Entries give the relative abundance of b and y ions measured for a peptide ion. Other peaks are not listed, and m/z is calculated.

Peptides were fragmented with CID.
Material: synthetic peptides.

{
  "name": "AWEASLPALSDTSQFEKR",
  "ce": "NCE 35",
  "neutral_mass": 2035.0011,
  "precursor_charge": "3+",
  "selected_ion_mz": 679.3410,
  "moz": [258.124,387.166,432.257,458.203,545.235,641.325,658.320,689.852,746.394,789.910,825.428,826.409,889.950],
  "abundance": [130,50,10,30,20,20,60,210,110,290,500,100,999],
  "label": ["b2","b3","y3","b4","b5","y11++","b6","y12++","y13++","y14++","y15++","b8","y16++"]
}

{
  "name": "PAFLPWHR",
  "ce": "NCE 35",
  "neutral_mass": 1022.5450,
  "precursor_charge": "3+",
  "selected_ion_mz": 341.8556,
  "moz": [156.593,169.097,175.119,249.632,298.159,312.178,316.166,354.701,425.224,428.235,429.250,463.753,498.257,526.302,595.310,708.394,712.382],
  "abundance": [120,220,190,30,999,939,200,160,60,799,400,729,370,280,599,30,20],
  "label": ["y2++","b2","y1","y3++","y4++","y2","b3","y5++","b7++","y6++","b4","y7++","y3","b5","y4","y5","b6"]
}

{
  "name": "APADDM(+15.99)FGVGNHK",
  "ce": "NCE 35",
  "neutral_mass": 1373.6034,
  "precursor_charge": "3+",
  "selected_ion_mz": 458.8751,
  "moz": [169.097,306.167,379.701,453.219,510.732,554.305,568.245,603.764,611.326,614.756,617.224,652.290,821.313],
  "abundance": [58,19,19,96,38,38,115,999,38,19,58,269,38],
  "label": ["b2","y6++","y7++","y8++","y9++","y5","y10++","y11++","y6","b12++","b6","y12++","b8"]
}

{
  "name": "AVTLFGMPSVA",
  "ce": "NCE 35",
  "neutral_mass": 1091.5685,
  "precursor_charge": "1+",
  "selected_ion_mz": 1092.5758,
  "moz": [373.208,504.249,532.313,561.270,589.334,708.339,720.375,817.428,821.423,904.460,922.470,1003.528],
  "abundance": [100,33,111,67,67,89,999,44,55,55,67,866],
  "label": ["y4","y5","b5","y6","b6","y7","b7","b8","y8","b9","y9","b10"]
}

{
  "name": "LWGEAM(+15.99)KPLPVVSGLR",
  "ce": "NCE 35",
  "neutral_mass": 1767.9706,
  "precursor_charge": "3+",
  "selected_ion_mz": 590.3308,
  "moz": [300.171,345.224,364.227,432.257,465.231,469.295,486.235,521.773,531.325,533.343,557.272,570.299,606.860,619.834,630.393,642.379,669.368,704.307,706.900,712.884,727.446,735.411,828.451,832.402,937.583,1042.539],
  "abundance": [170,30,160,60,10,10,30,90,110,40,20,20,40,40,40,90,30,50,30,20,190,999,110,10,40,70],
  "label": ["b2","y3","y7++","y4","b8++","y9++","b4","b9++","y5","y10++","b5","b10++","y11++","b11++","y6","y12++","b12++","b6","y13++","b13++","y7","y14++","y15++","b7","y9","b9"]
}

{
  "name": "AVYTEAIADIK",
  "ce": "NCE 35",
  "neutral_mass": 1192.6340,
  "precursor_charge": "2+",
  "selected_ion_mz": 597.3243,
  "moz": [171.113,260.197,334.176,375.224,435.224,446.261,512.271,559.345,561.806,564.266,630.382,635.304,748.388,759.425,819.425,860.472,934.452,1023.536,1047.536],
  "abundance": [20,180,120,430,140,440,999,260,50,250,480,160,280,290,360,410,110,799,140],
  "label": ["b2","y2","b3","y3","b4","y4","y9++","y5","y10++","b5","y6","b6","b7","y7","b8","y8","b9","y9","b10"]
}

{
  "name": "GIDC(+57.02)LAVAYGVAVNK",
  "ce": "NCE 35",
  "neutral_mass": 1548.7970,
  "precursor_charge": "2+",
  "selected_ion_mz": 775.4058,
  "moz": [261.156,286.140,360.224,375.711,411.229,431.261,446.170,530.330,552.824,559.254,587.351,630.292,632.840,690.353,729.360,746.895,750.414,800.397,821.452,920.520,963.460,991.557,1020.482,1104.641,1119.550,1190.587,1264.672,1289.656,1379.699,1403.699],
  "abundance": [150,20,170,20,20,440,80,130,10,250,679,330,60,100,669,320,859,410,999,559,500,539,180,80,509,350,40,360,40,130],
  "label": ["y2","b3","y3","y7++","y8++","y4","b4","y5","y11++","b5","y6","b6","y12++","y13++","b7","y14++","y7","b8","y8","y9","b9","y10","b10","y11","b11","b12","y12","b13","y13","b14"]
}

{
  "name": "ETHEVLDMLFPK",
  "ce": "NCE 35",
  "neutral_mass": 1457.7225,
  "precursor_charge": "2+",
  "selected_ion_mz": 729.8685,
  "moz": [244.166,355.179,368.156,391.234,497.199,504.318,534.755,546.294,596.267,608.289,614.823,635.359,656.816,665.347,709.352,750.385,824.378,863.470,955.419,962.538,1068.503,1091.581,1215.571,1228.639,1312.624,1329.687],
  "abundance": [180,20,50,230,120,60,30,10,160,20,999,230,40,220,90,220,110,410,70,350,260,230,270,20,30,10],
  "label": ["y2","b6++","b3","y3","b4","y4","b9++","y9++","b5","b10++","y10++","y5","b11++","y11++","b6","y6","b7","y7","b8","y8","b9","y9","b10","y10","b11","y11"]
}

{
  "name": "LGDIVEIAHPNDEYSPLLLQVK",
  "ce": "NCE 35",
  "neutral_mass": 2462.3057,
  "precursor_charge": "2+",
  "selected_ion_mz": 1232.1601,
  "moz": [487.324,498.292,600.408,627.335,652.858,740.419,758.406,783.875,810.545,811.456,826.936,827.391,862.454,875.918,897.577,918.996,932.460,948.515,983.518,989.002,1033.052,1045.568,1060.640,1089.594,1109.573,1147.107,1159.107,1159.611,1175.618,1189.683,1274.638,1304.710,1403.680,1418.753,1515.805,1566.743,1652.864,1653.776,1723.901,1836.985,1863.912,1966.028,1976.996],
  "abundance": [50,10,40,40,20,40,10,10,130,140,20,40,10,20,90,70,90,539,40,80,50,70,70,180,40,50,30,90,10,170,150,40,60,60,999,110,280,350,180,50,50,20,80],
  "label": ["y4","b5","y5","b6","y11++","b7","y13++","b14++","y7","b8","y14++","b15++","y15++","b16++","y8","y16++","b17++","b9","y17++","b18++","y18++","b10","y9","y19++","b20++","y20++","b21++","b11","y21++","y10","b12","y11","b13","y12","y13","b14","y14","b15","y15","y16","b17","y17","b18"]
}

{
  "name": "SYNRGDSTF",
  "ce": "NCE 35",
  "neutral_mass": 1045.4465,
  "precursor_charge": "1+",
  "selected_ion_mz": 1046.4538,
  "moz": [521.247,578.268,682.315,693.295,780.327,881.375],
  "abundance": [110,30,40,999,50,140],
  "label": ["b4","b5","y6","b6","b7","b8"]
}

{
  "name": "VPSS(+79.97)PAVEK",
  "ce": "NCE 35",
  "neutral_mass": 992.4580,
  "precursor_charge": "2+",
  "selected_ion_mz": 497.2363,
  "moz": [197.128,272.160,276.155,375.224,399.176,447.702,451.159,543.314,619.249,710.312,718.317,797.344,847.360,894.397],
  "abundance": [30,10,30,20,60,999,30,90,20,10,10,70,10,40],
  "label": ["b2","y5++","y2","y3","y7++","y8++","b4","y5","b6","y6","b7","y7","b8","y8"]
}

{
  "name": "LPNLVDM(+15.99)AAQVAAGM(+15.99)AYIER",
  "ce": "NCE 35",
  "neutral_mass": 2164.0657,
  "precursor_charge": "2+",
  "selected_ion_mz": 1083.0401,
  "moz": [304.162,325.187,417.246,438.271,537.340,580.309,651.346,652.366,798.381,799.402,814.874,855.403,870.439,920.950,926.440,941.476,977.972,997.477,1026.498,1069.535,1096.546,1168.603,1224.604,1239.640,1295.641,1310.677,1366.678,1367.699,1513.714,1514.734,1585.771,1628.741,1727.809,1748.835,1861.919,1990.961],
  "abundance": [18,54,143,54,107,125,178,232,107,89,36,642,89,54,642,178,36,999,232,178,321,392,428,214,303,232,178,161,196,250,89,303,71,54,54,54],
  "label": ["y2","b3","y3","b4","b5","y4","y5","b6","y6","b7","y15++","y7","b8","y17++","y8","b9","y18++","y9","y19++","b10","y10","b11","y11","b12","y12","b13","y13","b14","y14","b15","b16","y15","y16","b17","b18","b19"]
}